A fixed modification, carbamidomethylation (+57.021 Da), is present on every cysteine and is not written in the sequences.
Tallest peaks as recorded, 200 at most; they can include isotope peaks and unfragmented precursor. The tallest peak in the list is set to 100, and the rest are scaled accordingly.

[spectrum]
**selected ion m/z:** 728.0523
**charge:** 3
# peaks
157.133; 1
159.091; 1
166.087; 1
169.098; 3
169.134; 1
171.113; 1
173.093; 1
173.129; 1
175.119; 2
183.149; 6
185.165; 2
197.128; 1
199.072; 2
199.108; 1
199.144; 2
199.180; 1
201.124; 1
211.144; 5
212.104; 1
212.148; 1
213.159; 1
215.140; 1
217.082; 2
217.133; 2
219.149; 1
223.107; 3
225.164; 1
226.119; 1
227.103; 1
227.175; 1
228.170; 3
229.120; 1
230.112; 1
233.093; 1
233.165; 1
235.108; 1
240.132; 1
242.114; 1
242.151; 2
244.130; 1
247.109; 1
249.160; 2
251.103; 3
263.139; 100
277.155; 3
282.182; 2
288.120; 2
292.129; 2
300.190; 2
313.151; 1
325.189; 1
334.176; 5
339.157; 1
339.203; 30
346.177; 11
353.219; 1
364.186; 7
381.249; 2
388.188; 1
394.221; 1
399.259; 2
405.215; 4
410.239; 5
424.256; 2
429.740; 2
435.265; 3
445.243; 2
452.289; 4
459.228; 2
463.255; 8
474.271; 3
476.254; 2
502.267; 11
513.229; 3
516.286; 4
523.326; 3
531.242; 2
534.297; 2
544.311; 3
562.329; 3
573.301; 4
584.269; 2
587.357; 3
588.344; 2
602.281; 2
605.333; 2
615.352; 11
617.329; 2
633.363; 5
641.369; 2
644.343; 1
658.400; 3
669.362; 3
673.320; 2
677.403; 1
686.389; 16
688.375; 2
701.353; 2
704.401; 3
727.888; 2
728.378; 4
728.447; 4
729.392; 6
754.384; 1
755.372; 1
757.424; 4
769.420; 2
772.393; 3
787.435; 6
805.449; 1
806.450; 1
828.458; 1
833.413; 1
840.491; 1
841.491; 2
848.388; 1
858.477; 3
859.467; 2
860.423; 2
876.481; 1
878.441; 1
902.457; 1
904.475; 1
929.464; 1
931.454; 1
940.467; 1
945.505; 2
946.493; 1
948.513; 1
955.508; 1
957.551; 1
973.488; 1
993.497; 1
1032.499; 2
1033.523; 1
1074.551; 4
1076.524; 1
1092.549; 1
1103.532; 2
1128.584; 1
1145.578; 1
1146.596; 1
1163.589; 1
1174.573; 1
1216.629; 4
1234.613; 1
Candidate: YSIVVAATASEAAPLQYLAPF
P(correct): 99%
Alternatives: n/a
Mods: none | Formula: C103H156N22O30 | Calculated monoisotopic mass: 2181.1358 Da | Precursor error: -0.3 ppm | Share of listed intensity explained: 69% | Backbone bonds with an ion: 14 of 20 | Species: Sordaria macrospora | Stretches of unproven order: Y1-S2, S10-E11, P14-L18
Matched peaks:
m/z 166.087: y1
m/z 263.139: y2
m/z 334.176: y3
m/z 948.513: y8
m/z 251.103: b2
m/z 364.186: b3
m/z 463.255: b4
m/z 562.329: b5
m/z 633.363: b6
m/z 704.401: b7
m/z 805.449: b8
m/z 876.481: b9
m/z 1092.549: b11
m/z 1163.589: b12
m/z 233.093: b2-H2O
m/z 346.177: b3-H2O
m/z 445.243: b4-H2O
m/z 544.311: b5-H2O
m/z 615.352: b6-H2O
m/z 686.389: b7-H2O
m/z 787.435: b8-H2O
m/z 858.477: b9-H2O
m/z 945.505: b10-H2O
m/z 1074.551: b11-H2O
m/z 1145.578: b12-H2O
m/z 1216.629: b13-H2O
m/z 223.107: a2
m/z 169.098: int AP
m/z 171.113: int VA
m/z 173.093: int AT
m/z 173.129: int SI-CO
m/z 183.149: int PL-CO
m/z 185.165: int IV-CO
m/z 199.072: int SE-H2O
m/z 199.144: int VV
m/z 201.124: int SI
m/z 211.144: int PL
m/z 213.159: int IV
m/z 217.082: int SE
m/z 226.119: int AAT-H2O
m/z 240.132: int AAP
m/z 242.151: int LQ
m/z 244.130: int AAT
m/z 249.160: int YL-CO
m/z 277.155: int YL
m/z 282.182: int APL
m/z 288.120: int ASE
m/z 292.129: int QY
m/z 300.190: int SIV
m/z 339.203: int PLQ
m/z 353.219: int AAPL
m/z 399.259: int SIVV
m/z 405.215: int LQY
m/z 410.239: int APLQ
m/z 476.254: int QYLA
m/z 502.267: int PLQY
m/z 212.148: int PL iso1

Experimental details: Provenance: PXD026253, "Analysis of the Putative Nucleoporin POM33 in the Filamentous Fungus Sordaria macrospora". The analysed material came from Sordaria macrospora. The study asks which proteins interact with the putative nucleoporin POM33 in Sordaria macrospora, and whether it anchors the STRIPAK complex. TagRFP-T pulldowns from a POM33-TagRFP-T complemented deletion strain were compared with a free TagRFP-T control strain, with three biological replicates in two independent experiments, followed by label-free quantification. The sample: material: mycelium; medium: biomalt maize medium (BMM), liquid; time: 3 days growth; extract: anti-TagRFP-T pulldown, in-gel tryptic digest. enzyme=trypsin. Instrument: Q Exactive HF. Fragment m/z values are singly charged equivalents where a charge could be assigned, and as recorded otherwise.